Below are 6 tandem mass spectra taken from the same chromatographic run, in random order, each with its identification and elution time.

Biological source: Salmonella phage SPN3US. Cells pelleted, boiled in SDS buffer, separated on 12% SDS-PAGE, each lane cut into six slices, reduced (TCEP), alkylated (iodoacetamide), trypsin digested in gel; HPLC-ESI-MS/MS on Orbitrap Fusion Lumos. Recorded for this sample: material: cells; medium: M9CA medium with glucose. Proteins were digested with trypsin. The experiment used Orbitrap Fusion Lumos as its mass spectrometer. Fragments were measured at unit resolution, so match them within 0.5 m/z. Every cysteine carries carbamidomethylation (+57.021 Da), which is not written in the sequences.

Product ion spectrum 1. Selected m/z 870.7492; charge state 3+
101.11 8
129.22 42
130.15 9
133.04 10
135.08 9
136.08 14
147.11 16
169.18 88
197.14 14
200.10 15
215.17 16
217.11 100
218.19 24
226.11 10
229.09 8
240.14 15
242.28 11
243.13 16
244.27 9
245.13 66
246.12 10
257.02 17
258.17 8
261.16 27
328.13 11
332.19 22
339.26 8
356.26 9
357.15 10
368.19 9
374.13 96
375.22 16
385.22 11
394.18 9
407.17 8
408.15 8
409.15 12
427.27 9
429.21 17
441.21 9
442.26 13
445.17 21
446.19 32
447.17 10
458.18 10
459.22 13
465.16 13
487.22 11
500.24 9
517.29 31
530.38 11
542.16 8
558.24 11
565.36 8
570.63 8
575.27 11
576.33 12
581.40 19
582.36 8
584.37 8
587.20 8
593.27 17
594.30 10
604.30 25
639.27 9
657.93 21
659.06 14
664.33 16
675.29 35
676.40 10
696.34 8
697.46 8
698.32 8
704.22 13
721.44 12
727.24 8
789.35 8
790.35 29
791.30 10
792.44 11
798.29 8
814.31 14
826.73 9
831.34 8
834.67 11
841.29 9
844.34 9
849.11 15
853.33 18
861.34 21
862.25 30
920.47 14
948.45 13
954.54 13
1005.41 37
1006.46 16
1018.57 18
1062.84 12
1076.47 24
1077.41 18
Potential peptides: {"LMEIAQQQHAQQQAGSADASANNAK": 0.99}
Peak labels:
y1 147.11
y2-H2O 200.10
a2 217.11
b2 245.13
y3 332.19
b3 374.13
b3 13C 375.22
y4-NH3 429.21
y4 446.19
y4 13C 447.17
a4 459.22
b4 487.22
y5-NH3 500.24
y5 517.29
b5 558.24
y6 604.30
y7 675.29
y7 13C 676.40
y8 790.35
y8 13C 791.30
b7 814.31
y9-NH3 844.34
y9 861.34
y10 948.45
y11 1005.41
y11 13C 1006.46
y12 1076.47
y12 13C 1077.41
Retention time: 46.5 min

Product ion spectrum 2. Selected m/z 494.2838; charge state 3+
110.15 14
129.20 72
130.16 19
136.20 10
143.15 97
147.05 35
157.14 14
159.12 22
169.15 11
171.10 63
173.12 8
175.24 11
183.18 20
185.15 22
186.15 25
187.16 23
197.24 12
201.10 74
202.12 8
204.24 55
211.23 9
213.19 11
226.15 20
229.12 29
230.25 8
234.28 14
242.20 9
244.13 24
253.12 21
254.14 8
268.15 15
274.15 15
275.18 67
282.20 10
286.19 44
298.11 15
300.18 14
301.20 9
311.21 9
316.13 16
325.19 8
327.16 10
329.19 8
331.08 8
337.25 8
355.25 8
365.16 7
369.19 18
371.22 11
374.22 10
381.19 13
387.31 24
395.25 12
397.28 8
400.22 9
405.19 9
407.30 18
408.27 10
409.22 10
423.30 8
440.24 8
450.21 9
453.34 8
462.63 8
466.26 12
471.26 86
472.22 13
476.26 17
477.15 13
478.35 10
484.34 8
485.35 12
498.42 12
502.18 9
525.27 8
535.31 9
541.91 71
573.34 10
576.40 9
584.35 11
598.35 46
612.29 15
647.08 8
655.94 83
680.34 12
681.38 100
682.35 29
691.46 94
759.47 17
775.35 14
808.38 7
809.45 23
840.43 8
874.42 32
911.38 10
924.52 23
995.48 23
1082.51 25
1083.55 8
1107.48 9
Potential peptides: {"VADLSADKPLPVAGK": 0.99}
Peak labels:
a2 143.15
y1 147.05
b2 171.10
y2 204.24
y3 275.18
b3 286.19
a4 371.22
y4 374.22
b4-H2O 381.19
y8 2+ 405.19
y5-H2O 453.34
y5 471.26
y5 13C 472.22
y10 2+ 498.42
y11 2+ 541.91
y6 584.35
y12 2+ 598.35
y13 2+ 655.94
y7 681.38
y7 13C 682.35
y14 2+ 691.46
y8 809.45
y9 924.52
y10 995.48
y11 1082.51
y11 13C 1083.55
b11 1107.48
Retention time: 46.1 min

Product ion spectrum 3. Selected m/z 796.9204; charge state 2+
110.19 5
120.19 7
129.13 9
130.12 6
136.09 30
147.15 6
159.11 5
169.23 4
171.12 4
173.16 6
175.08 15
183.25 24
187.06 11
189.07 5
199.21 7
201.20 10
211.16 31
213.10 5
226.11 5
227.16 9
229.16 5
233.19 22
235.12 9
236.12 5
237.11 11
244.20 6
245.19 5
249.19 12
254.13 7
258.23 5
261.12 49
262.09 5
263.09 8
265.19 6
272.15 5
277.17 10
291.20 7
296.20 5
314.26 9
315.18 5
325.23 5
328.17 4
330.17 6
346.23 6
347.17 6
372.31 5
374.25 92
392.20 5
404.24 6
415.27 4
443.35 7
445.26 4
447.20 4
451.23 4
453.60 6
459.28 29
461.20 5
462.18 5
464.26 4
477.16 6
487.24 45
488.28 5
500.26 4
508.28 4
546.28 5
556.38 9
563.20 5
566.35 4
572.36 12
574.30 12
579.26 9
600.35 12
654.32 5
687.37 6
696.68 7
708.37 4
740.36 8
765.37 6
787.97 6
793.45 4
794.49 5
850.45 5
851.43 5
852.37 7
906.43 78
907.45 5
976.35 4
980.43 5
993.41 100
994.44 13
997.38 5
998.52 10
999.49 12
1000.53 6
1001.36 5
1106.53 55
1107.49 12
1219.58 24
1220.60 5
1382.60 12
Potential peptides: {"LPYLLSPTEQFER": 0.99}
Peak labels:
imm(F) 120.19
imm(Y) 136.09
y1 175.08
a2 183.25
b2 211.16
a3 346.23
b3 374.25
y3 451.23
a4 459.28
b4 487.24
b4 13C 488.28
a5 572.36
y4 579.26
b5 600.35
b6 687.37
y5 708.37
y12 2+ 740.36
prec-H2O 2+ 787.97
y7 906.43
y7 13C 907.45
y8 993.41
y8 13C 994.44
y9 1106.53
y9 13C 1107.49
y10 1219.58
y10 13C 1220.60
y11 1382.60
Retention time: 79.6 min

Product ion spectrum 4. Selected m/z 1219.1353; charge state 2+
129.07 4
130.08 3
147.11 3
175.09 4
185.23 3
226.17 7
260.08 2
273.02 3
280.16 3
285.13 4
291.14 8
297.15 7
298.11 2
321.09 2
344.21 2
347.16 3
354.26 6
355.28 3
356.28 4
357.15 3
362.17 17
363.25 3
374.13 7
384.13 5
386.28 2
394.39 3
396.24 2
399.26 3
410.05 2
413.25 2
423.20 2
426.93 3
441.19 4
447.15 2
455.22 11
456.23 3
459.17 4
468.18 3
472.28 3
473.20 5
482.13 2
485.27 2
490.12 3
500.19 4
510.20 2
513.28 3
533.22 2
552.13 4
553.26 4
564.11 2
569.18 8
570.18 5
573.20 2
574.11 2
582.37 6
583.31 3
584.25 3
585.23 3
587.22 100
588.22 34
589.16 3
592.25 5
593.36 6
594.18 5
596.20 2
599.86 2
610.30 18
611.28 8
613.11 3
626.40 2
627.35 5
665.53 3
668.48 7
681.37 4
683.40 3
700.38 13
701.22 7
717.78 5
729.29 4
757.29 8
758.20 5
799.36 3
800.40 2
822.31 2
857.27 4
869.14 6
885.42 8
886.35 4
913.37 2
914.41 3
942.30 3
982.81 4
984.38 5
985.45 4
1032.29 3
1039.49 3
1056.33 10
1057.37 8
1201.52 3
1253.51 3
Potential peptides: {"SQTVHFQDNPVTVANVIPQAGSK": 0.90}
Peak labels:
y1-H2O 129.07
y1 147.11
y3 291.14
y4-H2O 344.21
y4 362.17
y4 13C 363.25
b4-NH3 399.26
y5-H2O 472.28
y5-NH3 473.20
b5 553.26
y6 587.22
y6 13C 588.22
y7 or b6 700.38
y8 799.36
b9-H2O 1039.49
b11 1253.51
Retention time: 66.4 min

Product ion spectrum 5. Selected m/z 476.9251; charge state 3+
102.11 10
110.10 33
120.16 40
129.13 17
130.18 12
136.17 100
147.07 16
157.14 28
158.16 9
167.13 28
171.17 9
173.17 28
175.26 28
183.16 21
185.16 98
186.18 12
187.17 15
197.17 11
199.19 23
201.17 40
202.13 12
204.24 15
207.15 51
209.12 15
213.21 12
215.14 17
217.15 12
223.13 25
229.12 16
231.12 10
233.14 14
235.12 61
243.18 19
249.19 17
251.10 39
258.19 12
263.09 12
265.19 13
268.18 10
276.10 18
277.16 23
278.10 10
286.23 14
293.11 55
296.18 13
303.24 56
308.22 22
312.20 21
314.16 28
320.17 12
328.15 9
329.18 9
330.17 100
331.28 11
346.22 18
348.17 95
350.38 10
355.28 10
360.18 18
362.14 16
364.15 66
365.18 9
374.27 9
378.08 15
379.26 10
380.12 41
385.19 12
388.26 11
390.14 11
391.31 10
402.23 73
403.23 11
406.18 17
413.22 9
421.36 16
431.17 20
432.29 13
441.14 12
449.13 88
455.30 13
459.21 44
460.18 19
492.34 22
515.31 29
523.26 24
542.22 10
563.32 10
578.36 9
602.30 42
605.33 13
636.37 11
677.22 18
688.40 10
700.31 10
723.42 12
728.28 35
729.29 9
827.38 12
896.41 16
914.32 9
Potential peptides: {"GIHFSGEVSLVGAR": 0.99}
Peak labels:
imm(H) 110.10
imm(F) 120.16
y1-H2O 157.14
b2 171.17
y2-NH3 229.12
y3 303.24
b3 308.22
y4-NH3 385.19
y4 402.23
y4 13C 403.23
b4 455.30
y5 515.31
b5 542.22
y6 602.30
b7 728.28
b7 13C 729.29
b8 827.38
b9 914.32
Retention time: 74.8 min

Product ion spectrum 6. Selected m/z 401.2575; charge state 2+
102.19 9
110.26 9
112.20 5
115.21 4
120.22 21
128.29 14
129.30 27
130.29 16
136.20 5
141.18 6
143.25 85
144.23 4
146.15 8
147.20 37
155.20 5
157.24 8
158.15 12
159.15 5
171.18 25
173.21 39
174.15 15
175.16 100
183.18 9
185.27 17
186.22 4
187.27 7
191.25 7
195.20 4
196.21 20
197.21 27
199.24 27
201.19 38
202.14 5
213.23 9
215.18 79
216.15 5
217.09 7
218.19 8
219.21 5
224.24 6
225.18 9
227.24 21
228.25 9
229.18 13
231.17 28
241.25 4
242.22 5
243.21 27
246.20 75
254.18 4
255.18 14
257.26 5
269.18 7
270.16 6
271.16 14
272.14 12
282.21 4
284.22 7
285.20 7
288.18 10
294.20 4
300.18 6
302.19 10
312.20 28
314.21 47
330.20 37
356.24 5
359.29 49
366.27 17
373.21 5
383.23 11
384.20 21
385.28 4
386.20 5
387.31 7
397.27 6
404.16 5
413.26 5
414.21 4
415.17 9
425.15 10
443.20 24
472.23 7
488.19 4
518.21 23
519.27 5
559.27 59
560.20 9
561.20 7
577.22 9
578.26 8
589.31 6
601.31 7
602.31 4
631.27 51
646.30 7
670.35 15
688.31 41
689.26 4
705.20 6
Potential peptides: {"LESIIVK": 0.99}
Peak labels:
y1 147.20
a2 215.18
b2-H2O 225.18
y2-NH3 229.18
b2 243.21
y2 246.20
a3 302.19
b3-H2O 312.20
b3 330.20
y3 359.29
b4 443.20
y5 559.27
y5 13C 560.20
y6 688.31
y6 13C 689.26
Retention time: 42.9 min